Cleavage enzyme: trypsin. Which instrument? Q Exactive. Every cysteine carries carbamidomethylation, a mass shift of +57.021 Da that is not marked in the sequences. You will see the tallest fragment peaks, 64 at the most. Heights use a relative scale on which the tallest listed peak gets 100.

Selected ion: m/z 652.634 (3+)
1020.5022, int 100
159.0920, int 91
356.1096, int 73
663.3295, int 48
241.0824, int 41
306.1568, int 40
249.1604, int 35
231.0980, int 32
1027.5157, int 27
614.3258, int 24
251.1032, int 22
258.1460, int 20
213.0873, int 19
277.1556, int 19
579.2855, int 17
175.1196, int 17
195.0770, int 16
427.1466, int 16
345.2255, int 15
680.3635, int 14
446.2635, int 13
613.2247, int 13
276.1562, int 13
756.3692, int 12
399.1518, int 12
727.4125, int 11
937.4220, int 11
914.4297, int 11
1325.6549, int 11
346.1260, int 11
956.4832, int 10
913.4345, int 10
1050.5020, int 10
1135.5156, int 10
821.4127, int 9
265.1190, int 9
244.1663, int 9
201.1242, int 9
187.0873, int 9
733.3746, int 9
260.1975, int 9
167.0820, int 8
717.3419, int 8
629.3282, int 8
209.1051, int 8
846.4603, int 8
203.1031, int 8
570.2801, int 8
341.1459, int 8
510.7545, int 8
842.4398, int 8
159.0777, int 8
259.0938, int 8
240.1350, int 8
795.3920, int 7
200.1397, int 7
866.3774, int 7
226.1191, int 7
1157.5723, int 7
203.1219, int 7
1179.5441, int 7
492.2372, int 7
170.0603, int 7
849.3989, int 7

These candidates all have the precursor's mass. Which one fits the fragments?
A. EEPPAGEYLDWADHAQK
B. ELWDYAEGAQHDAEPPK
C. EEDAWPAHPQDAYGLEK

Final answer: C, EEDAWPAHPQDAYGLEK. Totals of matched b and y ions: 2 for A, 1 for B and 13 for C.

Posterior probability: 0.99
Fragment annotation: 1020.5022: y(9), 159.0920: W immonium, 356.1096: b(3)-H2O, 663.3295: y(12)^2, 241.0824: b(2)-H2O, 306.1568: internal PAH, 231.0980: a(2), 258.1460: y(2)-H2O, 579.2855: y(10)^2, 427.1466: b(4)-H2O, 680.3635: y(6), 446.2635: y(4), 613.2247: b(5)-H2O, 276.1562: y(2), 756.3692: y(13)^2, 1325.6549: y(12), 346.1260: a(3), 209.1051: internal AH, 570.2801: y(10)-H2O^2, 341.1459: internal PQD, 510.7545: y(9)^2, 259.0938: b(2), 795.3920: y(7), 226.1191: internal PQ, 1157.5723: y(10), 492.2372: internal WPAH, 849.3989: y(15)^2